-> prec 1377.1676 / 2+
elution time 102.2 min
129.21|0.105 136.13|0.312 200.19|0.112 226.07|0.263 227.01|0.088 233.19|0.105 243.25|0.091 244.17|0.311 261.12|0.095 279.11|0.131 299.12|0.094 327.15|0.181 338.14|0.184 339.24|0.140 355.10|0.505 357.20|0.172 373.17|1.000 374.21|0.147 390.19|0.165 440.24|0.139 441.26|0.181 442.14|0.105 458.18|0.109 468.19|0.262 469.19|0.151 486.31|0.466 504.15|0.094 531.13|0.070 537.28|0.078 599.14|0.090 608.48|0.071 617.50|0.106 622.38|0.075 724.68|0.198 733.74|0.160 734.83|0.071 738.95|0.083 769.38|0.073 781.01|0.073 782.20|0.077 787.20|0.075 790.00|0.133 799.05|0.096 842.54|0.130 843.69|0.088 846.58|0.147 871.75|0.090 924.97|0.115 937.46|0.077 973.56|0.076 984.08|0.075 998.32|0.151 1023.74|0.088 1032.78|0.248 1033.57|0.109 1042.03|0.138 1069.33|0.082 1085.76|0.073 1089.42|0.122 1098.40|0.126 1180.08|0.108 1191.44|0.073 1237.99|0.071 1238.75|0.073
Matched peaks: 233.19 [y2 +DV], 1069.33 [y17 2+], 1191.44 [y19 2+ +IM], 244.17 [b2 +EN], 373.17 [b3 +E], 486.31 [b4 +I], 617.50 [b5 +M], 226.07 [b2-H2O], 355.10 [b3-H2O], 468.19 [b4-H2O], 599.14 [b5-H2O], 937.46 [b8-H2O], 458.18 [a4], 136.13 [Imm-Y], 374.21 [b3 isotope]
Possible sequences:
  ENEIMPIQIRPHPYEFSLYYDV	90%
Modifications: none
Calculated monoisotopic mass: 2752.3207 Da
Bonds covered: 5 of 21
Protein match: Glutamine synthetase (glnA, A0R079)
Position in protein: 457-478
Order not fixed by the main ion series: E1-N2, P6-Y20, D21-V22

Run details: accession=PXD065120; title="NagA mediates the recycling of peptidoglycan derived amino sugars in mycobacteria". Organism(s): Mycolicibacterium smegmatis. Sample details: material: whole cells; medium: Middlebrook 7H9; time: mid-exponential phase (OD600 0.8); genotype: nagA deletion mutant. Proteins were proteolysed with trypsin. The mass spectrometer was Orbitrap Fusion. Expect fragment mass errors of up to 0.5 m/z.